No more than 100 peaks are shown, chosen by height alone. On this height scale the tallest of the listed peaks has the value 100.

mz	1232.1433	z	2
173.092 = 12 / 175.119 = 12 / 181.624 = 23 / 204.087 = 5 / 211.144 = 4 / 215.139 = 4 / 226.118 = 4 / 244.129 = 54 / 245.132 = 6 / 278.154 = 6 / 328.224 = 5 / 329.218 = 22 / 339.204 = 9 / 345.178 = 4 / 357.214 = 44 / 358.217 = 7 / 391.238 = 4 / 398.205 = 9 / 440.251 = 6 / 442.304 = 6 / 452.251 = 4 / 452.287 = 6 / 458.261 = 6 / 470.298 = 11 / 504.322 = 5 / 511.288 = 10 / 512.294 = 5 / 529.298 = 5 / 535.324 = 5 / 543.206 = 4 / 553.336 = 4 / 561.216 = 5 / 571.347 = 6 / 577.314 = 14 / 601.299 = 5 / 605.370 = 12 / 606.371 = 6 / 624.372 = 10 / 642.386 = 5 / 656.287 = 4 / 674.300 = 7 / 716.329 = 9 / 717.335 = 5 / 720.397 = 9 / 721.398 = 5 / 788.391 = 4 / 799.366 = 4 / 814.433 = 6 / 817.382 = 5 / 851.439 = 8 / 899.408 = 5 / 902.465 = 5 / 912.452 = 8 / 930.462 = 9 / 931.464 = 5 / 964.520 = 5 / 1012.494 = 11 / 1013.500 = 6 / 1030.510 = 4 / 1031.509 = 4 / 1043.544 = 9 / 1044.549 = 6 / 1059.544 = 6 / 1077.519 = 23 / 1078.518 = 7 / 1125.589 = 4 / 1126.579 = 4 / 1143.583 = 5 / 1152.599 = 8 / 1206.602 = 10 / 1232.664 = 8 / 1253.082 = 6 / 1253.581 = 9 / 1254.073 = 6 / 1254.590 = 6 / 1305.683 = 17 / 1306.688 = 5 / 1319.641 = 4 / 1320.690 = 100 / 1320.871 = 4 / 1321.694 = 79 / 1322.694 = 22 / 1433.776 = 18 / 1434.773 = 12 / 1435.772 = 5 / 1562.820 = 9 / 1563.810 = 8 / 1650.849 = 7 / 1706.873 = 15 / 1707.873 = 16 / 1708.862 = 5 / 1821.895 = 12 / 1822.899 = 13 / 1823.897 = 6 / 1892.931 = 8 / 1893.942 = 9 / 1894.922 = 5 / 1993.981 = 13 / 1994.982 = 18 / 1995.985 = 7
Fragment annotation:
1320.690: y12+
1321.694: y12+ isotope
244.129: b3+
357.214: b4+
329.218: a4+
1322.694: y12+ 2nd isotope
1994.982: y19+ isotope
1433.776: y13+
1707.873: y16+ isotope
1706.873: y16+
1822.899: y17+ isotope
1993.981: y19+
1434.773: y13+ isotope
605.370: y5+
1821.895: y17+
173.092: b2+
1012.494: b11-H2O+
470.298: b5+
1206.602: y11-NH3+
624.372: b7-H2O+
720.397: y6+
1562.820: y14+
339.204: b4-H2O+
1893.942: y18+ isotope
1563.810: y14+ isotope
1152.599: y10+
1892.931: y18+
851.439: y7+
1995.985: y19+ 2nd isotope
358.217: LLM internal
442.304: a5+
571.347: b6+
814.433: b9+
1013.500: b11-H2O+ isotope
1823.897: y17+ 2nd isotope
606.371: y5+ isotope
278.154: y2+
452.287: b5-H2O+
245.132: LM internal
1143.583: b12+
721.398: y6+ isotope
328.224: IIT internal
1435.772: y13+ 2nd isotope
964.520: y8+
642.386: b7+
504.322: y4+
601.299: PASTLM internal
1125.589: b12-H2O+
1031.509: b11+ isotope
215.139: IT internal
553.336: b6-H2O+
1030.510: b11+
391.238: y3+
211.144: IP internal
226.118: b3-H2O+
Interpretation: TAAIITADGSEIPASTLMDTLLMK (secure)
Molecular formula: C106H183N25O37S2; Precursor error: +2.9 ppm; Matched intensity: 69%; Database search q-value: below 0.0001; Observed mass: 2462.272 Da

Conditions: Source species: Cricetulus griseus. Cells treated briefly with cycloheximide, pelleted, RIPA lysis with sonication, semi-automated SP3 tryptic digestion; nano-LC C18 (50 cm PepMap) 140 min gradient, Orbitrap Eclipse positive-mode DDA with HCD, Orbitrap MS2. enzyme=trypsin. The instrument in this experiment was Orbitrap Eclipse; ions were fragmented by HCD.